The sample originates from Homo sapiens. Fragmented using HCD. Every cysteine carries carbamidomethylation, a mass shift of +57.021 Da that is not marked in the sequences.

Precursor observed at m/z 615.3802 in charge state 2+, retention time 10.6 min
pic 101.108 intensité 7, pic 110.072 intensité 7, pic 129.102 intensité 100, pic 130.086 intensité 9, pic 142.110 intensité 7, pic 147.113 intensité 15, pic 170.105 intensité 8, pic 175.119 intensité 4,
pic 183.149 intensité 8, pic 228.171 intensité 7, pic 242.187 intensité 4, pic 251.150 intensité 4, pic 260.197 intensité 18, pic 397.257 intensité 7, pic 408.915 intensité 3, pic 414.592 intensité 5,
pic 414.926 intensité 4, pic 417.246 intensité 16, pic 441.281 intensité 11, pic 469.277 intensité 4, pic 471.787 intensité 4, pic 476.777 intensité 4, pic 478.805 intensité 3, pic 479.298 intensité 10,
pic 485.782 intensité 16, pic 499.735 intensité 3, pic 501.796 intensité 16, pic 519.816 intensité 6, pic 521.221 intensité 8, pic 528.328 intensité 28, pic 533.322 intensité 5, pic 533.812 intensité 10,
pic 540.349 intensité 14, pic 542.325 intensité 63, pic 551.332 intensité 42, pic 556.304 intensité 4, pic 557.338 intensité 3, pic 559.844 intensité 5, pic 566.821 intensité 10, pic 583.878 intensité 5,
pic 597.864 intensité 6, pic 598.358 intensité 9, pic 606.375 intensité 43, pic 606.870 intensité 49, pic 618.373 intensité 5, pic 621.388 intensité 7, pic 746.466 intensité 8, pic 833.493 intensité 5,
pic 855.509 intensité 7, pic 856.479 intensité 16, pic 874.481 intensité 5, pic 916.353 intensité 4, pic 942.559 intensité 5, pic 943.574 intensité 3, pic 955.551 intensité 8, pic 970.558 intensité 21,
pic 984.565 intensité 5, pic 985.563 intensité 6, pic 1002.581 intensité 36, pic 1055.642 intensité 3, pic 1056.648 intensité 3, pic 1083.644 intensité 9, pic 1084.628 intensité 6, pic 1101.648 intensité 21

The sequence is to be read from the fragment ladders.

Precursor (2+) at m/z 615.3802: neutral mass 1228.746 Da.

Start at 19.018 (water plus a proton) and follow the y series from the C-terminus:
y1 147.113: +128.095 = K
y2 260.197: +113.084 = L/I
y3 397.257: +137.060 = H
y 855.509: +458.252 = a stretch that the mass alone does not identify
y 1002.581: +147.072 = F
y 1101.648: +99.067 = V
Last y -> MH+ (whole peptide): 128.11 = K

The b series is read from the N-terminus and starts from a proton (1.007):
b2 228.171: +227.164 = a mass that would fit K + V
b 618.373: +390.202 = a stretch that the mass alone does not identify
b 746.466: +128.093 = K
b 833.493: +87.027 = S
b 970.558: +137.065 = H
b 1083.644: +113.086 = L/I
Remainder from the last b ion to MH+ minus water: 128.10 = K

From b 618.373, y 855.509 and the neutral mass: 243.12 = a mass that would fit D + K, or R + S

Combined: KVF[gap 243.12]KSHLK. These steps give only the mass of each gap. Mass does not tell L from I, so L stands for either.

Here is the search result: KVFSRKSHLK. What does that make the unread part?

243.12 Da is SR, whose residues add up to 243.133.
Its calculated mass is 1228.740 Da, and the precursor gives 1228.746.

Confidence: near certain
Explained peaks:
a1: 101.108
Imm-H: 110.072
y1-18: 129.102
y1-17: 130.086
y1: 147.113
b2: 228.171
y2-18: 242.187
HL internal: 251.150
y2: 260.197
y3: 397.257
b8-18^2: 476.777
b8^2: 485.782
y8^2: 501.796
b9-18^2: 533.322
b9-17^2: 533.812
b9^2: 542.325
y9^2: 551.332
parent-18^2: 606.375
parent-17^2: 606.870
b5: 618.373
b6: 746.466
b7: 833.493
y7: 855.509
a8: 942.559
b8: 970.558
y8-18: 984.565
y8-17: 985.563
y8: 1002.581
a9: 1055.642
a9 13C: 1056.648
b9: 1083.644
y9-17: 1084.628
y9: 1101.648